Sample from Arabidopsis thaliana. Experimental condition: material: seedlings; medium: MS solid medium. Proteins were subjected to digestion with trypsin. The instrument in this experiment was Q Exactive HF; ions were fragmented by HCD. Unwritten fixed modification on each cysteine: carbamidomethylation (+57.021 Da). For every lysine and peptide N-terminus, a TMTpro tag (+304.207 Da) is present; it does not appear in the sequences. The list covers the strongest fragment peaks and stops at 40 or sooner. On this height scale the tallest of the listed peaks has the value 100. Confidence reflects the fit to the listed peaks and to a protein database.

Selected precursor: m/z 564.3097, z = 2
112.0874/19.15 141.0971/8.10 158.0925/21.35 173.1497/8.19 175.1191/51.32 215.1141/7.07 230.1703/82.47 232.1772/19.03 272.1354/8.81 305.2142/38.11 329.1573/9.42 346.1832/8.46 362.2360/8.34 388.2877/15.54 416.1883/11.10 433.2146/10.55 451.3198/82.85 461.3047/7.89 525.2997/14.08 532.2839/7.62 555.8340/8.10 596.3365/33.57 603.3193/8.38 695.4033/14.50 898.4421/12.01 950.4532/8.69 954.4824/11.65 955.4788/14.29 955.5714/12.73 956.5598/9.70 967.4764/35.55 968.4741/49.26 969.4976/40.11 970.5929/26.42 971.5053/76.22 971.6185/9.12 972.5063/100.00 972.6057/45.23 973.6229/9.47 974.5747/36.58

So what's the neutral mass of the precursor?
1126.605 Da = 2 × (m/z − 1.00728).

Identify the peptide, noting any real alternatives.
{"GYAVSGGGR": "99%"}

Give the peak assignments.
112.09	immonium R-NH3
158.09	y(1)-NH3+
175.12	y(1)+
215.11	y(2)-NH3+
272.14	y(3)-NH3+
305.21	intact tag
329.16	y(4)-NH3+
346.18	y(4)+
362.24	b(1)+
416.19	y(5)-NH3+
433.21	y(5)+
525.30	b(2)+
532.28	y(6)+
596.34	b(3)+
603.32	y(7)+
695.40	b(4)+

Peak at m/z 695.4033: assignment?
The annotation at m/z 695.4033 is b(4)+, which stands for the first 4 residues (GYAV), charge 1+.

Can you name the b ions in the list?
b1, b2, b3 and b4.

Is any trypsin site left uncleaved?
No.